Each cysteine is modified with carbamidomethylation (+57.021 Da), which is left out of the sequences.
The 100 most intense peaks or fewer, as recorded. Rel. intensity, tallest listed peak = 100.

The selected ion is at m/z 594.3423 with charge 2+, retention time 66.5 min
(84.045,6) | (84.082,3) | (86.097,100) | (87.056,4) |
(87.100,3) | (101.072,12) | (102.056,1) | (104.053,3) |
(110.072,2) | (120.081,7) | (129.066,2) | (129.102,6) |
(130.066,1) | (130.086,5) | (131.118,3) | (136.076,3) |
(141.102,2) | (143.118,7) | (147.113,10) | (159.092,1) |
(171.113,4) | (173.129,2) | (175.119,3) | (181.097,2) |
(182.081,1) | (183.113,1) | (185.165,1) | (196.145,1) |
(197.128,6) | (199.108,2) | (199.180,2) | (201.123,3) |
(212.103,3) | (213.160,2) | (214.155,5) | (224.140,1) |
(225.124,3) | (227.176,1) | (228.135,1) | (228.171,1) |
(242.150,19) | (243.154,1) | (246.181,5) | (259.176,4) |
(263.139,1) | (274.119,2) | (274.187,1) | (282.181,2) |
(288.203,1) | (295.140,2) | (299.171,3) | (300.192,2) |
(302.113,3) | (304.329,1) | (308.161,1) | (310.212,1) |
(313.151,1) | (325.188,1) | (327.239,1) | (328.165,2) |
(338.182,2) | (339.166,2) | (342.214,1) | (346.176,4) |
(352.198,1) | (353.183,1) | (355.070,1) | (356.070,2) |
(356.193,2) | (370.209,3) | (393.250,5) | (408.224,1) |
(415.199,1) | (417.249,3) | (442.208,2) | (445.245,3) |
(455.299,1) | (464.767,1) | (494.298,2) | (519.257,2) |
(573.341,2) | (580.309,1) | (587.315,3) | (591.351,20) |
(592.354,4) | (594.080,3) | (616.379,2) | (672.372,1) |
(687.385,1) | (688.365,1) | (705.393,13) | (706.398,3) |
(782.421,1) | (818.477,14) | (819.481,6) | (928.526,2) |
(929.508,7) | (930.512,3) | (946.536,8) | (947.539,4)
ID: AGIQLNPTFVK (confidence 99%)
Mods: none; Chemical formula: C55H90N14O15; Precursor mass error: -0.8 ppm; Matched intensity: 79%; Precursor neutral mass: 1186.670 Da; Residues whose order the peaks leave open: A1-G2
Annotated peaks: 84.045 Q-NH3 immonium, 84.082 K-NH3 immonium, 86.097 L/I immonium, 87.056 N immonium, 87.100 L/I immonium isotope, 101.072 a2, 120.081 F immonium, 129.066 b2, 129.102 y1-H2O, 130.086 y1-NH3, 143.118 internal GI-CO, 147.113 y1, 171.113 internal GI, 181.097 internal PT-H2O, 199.108 internal PT, 212.103 internal NP, 214.155 a3, 224.140 b3-H2O, 228.135 internal LN, 228.171 y2-H2O, 242.150 b3, 243.154 b3 isotope, 246.181 y2, 295.140 internal NPT-H2O, 299.171 internal GIQ, 313.151 internal NPT, 325.188 internal LNP, 328.165 internal PTF-H2O, 342.214 a4, 346.176 internal PTF, 352.198 b4-H2O, 353.183 b4-NH3, 356.193 internal QLN, 370.209 b4, 393.250 y3, 445.245 internal PTFV, 464.767 y8-H2O++, 494.298 y4, 573.341 y5-H2O, 580.309 b6-NH3, 591.351 y5, 592.354 y5 isotope, 687.385 y6-H2O, 688.365 y6-NH3, 705.393 y6, 706.398 y6 isotope, 818.477 y7, 819.481 y7 isotope, 928.526 y8-H2O, 929.508 y8-NH3, 930.512 y8-NH3 isotope, 946.536 y8, 947.539 y8 isotope

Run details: The peptides result from digestion with trypsin. These spectra were measured on Q Exactive.